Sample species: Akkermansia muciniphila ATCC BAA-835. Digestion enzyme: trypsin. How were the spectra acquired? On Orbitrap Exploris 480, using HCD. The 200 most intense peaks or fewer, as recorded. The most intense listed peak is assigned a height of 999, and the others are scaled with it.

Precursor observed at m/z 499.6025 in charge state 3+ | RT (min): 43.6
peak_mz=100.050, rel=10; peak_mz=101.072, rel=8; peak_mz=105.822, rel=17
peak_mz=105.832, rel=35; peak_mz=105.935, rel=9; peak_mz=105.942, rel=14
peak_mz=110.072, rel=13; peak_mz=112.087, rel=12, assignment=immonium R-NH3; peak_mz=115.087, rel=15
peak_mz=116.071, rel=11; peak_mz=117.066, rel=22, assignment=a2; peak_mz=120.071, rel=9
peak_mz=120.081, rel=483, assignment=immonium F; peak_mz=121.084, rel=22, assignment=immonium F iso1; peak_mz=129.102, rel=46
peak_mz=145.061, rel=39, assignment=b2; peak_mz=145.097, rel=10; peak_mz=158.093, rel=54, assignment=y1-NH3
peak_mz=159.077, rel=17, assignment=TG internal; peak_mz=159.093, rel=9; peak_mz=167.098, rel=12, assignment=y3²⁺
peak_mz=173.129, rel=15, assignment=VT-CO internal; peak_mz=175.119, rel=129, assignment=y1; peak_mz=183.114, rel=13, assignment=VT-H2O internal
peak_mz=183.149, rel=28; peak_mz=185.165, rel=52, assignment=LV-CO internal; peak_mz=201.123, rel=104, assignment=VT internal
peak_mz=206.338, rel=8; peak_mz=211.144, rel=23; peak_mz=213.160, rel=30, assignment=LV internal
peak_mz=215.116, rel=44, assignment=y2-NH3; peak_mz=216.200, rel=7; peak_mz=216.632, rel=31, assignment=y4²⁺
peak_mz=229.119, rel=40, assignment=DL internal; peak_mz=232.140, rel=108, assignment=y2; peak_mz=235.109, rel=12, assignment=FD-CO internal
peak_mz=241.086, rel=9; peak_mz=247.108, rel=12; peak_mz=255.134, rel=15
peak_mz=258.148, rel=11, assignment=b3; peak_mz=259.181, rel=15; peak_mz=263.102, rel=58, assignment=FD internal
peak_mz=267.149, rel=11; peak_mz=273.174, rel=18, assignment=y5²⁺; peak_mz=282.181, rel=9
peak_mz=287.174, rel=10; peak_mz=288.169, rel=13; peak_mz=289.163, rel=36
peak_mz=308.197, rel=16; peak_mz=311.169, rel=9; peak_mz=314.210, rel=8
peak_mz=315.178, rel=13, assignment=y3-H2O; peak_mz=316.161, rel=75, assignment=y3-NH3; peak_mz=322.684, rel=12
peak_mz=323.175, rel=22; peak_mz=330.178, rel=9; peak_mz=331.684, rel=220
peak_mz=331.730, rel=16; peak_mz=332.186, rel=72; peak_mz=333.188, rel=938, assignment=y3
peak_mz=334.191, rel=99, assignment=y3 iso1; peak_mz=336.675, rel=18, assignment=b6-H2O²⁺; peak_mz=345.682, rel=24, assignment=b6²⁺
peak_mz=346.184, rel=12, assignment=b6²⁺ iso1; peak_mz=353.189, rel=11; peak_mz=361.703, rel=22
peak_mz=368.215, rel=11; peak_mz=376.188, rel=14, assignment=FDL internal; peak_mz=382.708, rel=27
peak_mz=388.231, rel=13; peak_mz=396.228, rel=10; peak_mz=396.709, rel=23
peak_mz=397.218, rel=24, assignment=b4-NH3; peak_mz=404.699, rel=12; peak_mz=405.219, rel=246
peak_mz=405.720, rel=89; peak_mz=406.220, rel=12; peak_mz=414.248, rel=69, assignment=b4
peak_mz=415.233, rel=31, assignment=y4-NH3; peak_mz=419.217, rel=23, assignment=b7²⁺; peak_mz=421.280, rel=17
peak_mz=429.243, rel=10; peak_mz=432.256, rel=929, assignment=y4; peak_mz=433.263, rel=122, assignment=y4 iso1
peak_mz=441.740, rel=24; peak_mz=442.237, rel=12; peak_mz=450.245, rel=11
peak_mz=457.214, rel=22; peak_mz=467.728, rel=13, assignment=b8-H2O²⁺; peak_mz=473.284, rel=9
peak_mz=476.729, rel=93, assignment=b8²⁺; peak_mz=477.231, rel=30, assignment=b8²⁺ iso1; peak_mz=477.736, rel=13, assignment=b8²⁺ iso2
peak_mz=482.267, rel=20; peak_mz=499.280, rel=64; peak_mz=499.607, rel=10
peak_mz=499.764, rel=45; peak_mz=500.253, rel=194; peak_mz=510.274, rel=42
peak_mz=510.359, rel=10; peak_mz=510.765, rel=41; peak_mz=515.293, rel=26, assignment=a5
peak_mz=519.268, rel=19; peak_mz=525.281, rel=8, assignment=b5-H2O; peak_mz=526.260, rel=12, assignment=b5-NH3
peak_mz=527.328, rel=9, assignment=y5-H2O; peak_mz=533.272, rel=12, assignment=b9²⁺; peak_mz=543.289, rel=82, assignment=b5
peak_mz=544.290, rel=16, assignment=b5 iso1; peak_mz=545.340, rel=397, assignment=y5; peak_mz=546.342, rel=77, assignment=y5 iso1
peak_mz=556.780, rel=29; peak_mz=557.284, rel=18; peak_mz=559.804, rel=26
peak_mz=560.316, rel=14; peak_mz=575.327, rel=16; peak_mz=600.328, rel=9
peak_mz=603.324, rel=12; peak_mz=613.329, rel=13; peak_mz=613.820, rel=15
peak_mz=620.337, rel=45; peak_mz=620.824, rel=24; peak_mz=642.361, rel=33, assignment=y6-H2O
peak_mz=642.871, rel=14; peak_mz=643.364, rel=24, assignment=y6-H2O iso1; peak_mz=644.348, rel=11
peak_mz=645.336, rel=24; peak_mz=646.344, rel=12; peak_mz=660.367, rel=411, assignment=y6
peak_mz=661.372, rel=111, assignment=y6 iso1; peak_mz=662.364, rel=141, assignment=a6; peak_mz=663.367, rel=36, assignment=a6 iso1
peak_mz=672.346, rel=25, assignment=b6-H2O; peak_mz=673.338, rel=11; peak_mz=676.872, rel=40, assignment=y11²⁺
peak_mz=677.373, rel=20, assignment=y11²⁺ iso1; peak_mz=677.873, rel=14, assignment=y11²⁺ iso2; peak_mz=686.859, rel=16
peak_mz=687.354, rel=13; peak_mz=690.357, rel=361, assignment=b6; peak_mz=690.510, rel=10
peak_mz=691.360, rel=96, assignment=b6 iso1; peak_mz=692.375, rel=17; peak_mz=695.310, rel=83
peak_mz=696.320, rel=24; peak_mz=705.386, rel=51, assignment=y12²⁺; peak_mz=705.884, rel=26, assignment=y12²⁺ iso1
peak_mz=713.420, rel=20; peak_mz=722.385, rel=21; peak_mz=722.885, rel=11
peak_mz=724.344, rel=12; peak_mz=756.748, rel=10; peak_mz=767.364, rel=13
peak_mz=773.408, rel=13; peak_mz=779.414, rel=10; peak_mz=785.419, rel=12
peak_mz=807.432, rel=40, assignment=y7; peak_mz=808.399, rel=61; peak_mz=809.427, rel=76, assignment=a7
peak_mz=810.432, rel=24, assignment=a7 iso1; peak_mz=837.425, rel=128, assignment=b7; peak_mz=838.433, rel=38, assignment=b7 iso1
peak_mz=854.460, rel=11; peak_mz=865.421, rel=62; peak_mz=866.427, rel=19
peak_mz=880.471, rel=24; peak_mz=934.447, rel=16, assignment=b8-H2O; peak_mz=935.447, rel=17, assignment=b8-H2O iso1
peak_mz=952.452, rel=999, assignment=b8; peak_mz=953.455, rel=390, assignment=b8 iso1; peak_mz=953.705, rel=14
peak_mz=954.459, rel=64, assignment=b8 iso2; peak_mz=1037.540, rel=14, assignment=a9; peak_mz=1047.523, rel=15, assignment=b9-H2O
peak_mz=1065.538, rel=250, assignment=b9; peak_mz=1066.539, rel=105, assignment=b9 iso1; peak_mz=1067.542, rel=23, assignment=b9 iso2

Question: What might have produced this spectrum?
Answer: SGIREFFDLVTGR (0.99)